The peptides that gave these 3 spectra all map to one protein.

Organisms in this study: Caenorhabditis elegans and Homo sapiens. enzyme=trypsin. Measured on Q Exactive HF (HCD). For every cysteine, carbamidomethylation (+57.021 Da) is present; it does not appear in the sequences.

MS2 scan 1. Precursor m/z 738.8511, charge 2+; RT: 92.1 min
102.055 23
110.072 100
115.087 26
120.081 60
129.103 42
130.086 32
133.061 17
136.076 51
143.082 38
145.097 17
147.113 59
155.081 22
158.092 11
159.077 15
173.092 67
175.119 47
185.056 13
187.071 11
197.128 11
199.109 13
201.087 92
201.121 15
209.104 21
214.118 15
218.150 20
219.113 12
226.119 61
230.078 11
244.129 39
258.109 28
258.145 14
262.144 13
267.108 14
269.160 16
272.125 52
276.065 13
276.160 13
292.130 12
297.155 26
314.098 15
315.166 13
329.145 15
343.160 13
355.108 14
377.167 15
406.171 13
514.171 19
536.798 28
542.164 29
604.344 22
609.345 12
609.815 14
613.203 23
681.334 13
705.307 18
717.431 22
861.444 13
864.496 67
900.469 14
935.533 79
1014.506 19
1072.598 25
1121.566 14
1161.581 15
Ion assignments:
y1 +R 175.119
y5 604.344
y6 +I 717.431
y7 +F 864.496
y8 +A 935.533
y9 +H 1072.598
y9(2+) 536.798
y11(2+) +CE 681.334
b2 +DC 276.065
b4 +EH 542.164
b5 +A 613.203
y1-NH3 158.092
a4 514.171
immonium E 102.055
immonium H 110.072
immonium F 120.081
Best hit: DCEHAFINTLTR
Estimated probability: 99%

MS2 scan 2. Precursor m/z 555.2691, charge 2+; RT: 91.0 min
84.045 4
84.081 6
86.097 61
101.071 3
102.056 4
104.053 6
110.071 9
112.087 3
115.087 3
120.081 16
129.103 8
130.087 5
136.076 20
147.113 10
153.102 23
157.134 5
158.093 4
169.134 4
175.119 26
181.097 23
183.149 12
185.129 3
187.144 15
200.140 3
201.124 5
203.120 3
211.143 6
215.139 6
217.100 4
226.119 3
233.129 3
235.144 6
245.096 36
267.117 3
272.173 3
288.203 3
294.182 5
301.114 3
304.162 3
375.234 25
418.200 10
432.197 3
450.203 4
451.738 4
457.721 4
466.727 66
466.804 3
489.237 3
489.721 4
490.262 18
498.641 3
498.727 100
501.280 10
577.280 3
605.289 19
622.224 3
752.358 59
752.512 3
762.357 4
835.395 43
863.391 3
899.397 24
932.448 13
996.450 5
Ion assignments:
y1 +R 175.119
y2 +L 288.203
y3 +S 375.234
y4 +D 490.262
y5 +D 605.289
y6 +F 752.358
y7 +M(ox) 899.397
y7(2+) 450.203
y8 +P 996.450
y8(2+) 498.727
b2 +IP 211.143
y1-NH3 158.093
y7-CH4SO 835.395
y7-CH4SO(2+) 418.200
y8-CH4SO 932.448
y8-CH4SO(2+) 466.727
y8-H2O(2+) 489.721
b3-CH4SO 294.182
a2 183.149
internal SL 201.124
internal PM(ox)-CO 217.100
internal PM(ox) 245.096
immonium L/I 86.097
immonium M 104.053
immonium R-NH3 112.087
immonium F 120.081
Best hit: IPM(ox)FDDSLR
Estimated probability: 99%

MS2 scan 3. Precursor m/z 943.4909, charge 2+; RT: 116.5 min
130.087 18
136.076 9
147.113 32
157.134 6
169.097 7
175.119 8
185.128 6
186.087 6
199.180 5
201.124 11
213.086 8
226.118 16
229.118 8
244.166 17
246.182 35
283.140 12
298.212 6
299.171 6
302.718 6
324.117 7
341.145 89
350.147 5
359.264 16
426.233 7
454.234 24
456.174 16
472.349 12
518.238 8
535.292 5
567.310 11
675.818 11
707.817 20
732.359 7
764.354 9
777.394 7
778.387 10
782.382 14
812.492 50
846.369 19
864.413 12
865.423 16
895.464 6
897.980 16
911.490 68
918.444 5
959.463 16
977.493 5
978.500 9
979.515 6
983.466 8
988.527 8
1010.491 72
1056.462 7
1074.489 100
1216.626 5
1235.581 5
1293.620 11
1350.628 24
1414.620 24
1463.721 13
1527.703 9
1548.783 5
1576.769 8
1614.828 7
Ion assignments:
y1 +K 147.113
y2 +V 246.182
y3 +I 359.264
y4 +I 472.349
y7 +PQD 812.492
b4 518.238
b7 +VND 846.369
b8 +L 959.463
b9 +D 1074.489
b12 +PQD 1414.620
b12(2+) 707.817
b13 +I 1527.703
b13(2+) 764.354
y1-NH3 130.087
b7-CH4SO 782.382
b8-CH4SO 895.464
b9-CH4SO 1010.491
b9-H2O 1056.462
b12-CH4SO 1350.628
parent-CH4SO(2+) 911.490
internal DPQ 341.145
internal DPQD 456.174
internal PQDII 567.310
Best hit: M(ox)RVDVNDLDPQDIIVK
Estimated probability: 99%

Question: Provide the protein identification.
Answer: Fatty acid synthase (fasn-1, P91871, Caenorhabditis elegans).